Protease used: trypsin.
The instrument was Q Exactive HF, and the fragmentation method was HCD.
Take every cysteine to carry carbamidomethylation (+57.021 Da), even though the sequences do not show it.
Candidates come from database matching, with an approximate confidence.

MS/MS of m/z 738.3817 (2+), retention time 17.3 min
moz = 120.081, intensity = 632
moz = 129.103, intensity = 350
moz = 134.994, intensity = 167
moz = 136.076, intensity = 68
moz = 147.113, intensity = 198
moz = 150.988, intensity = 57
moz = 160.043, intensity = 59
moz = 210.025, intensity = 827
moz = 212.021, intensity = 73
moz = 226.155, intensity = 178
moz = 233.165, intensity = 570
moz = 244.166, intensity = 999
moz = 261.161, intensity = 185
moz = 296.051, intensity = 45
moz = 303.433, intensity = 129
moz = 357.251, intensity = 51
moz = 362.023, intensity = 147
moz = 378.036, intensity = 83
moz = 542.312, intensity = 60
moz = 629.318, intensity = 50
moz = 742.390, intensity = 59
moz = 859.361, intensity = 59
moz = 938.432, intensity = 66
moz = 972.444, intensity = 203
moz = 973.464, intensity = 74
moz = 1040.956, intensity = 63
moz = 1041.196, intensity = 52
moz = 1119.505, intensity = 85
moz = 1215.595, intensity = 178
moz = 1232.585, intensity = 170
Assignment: FLDDAEKHYLPK
Certainty: 90%
Molecular formula: C69H102N16O20; Error: +2.2 ppm; Bonds covered: 4 of 11; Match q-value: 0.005; Stretches of unproven order: F1-L2, D3-Y9
Peak assignments: 120.081: immonium F, 129.103: y_1-H2O+, 136.076: immonium Y, 147.113: y_1+, 226.155: y_2-H2O+, 233.165: a_2+, 244.166: y_2+, 261.161: b_2+, 357.251: y_3+, 542.312: int(KHYL), 938.432: b_8-H2O+, 1119.505: b_9+, 1215.595: y_10+, 1232.585: b_10+